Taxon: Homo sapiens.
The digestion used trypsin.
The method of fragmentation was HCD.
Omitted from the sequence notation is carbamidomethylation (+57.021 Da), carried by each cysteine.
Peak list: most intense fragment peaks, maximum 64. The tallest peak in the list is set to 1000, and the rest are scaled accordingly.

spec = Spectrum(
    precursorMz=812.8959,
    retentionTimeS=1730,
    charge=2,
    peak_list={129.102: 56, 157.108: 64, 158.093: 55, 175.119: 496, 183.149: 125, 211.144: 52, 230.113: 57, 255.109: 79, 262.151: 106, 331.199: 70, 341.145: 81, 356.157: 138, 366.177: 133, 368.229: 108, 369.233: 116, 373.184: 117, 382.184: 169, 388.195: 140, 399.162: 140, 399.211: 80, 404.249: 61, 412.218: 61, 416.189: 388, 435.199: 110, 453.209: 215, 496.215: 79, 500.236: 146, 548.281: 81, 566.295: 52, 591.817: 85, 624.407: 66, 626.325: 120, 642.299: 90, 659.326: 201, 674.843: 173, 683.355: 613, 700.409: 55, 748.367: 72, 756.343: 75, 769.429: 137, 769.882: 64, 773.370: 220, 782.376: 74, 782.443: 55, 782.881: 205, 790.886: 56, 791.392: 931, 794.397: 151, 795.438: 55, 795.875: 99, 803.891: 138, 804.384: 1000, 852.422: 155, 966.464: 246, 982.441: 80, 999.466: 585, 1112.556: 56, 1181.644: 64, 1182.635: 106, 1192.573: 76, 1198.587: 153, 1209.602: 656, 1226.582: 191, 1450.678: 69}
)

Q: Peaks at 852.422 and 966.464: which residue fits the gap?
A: A residue mass of 114.043, that of asparagine (N), matches the observed gap of 114.042.

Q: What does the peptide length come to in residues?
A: Peptide length = 13 residues.

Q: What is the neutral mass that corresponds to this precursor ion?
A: It is 1623.777 Da, since (m/z − 1.00728) × 2 gives that value.

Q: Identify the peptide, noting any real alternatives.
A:
1. [Carbamyl]-TDRPLPENPYHSR	very strong

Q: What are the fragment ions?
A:
- y1-H2O, 157.108
- y1-NH3, 158.093
- y1, 175.119
- PL-CO internal, 183.149
- PL internal, 211.144
- y2, 262.151
- PEN internal, 341.145
- y3-NH3, 382.184
- a3, 388.195
- b3-NH3, 399.162
- y3, 399.211
- b3, 416.189
- b4-NH3, 496.215
- y8(2+), 500.236
- b5, 626.325
- y5-NH3, 642.299
- y5, 659.326
- y11-NH3(2+), 674.843
- y11(2+), 683.355
- y6-NH3, 756.343
- y6, 773.370
- precursor-H2O(2+), 803.891
- precursor-NH3(2+), 804.384
- b7, 852.422
- b8, 966.464
- y8-NH3, 982.441
- y8, 999.466
- y9, 1112.556
- y10-NH3, 1192.573
- a10, 1198.587
- y10, 1209.602
- b10, 1226.582
- b12, 1450.678

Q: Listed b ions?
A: b3, b5, b7, b8, b10 and b12.

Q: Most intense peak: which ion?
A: m/z 804.384 is assigned as precursor-NH3(2+), that is, the whole peptide after loss of ammonia.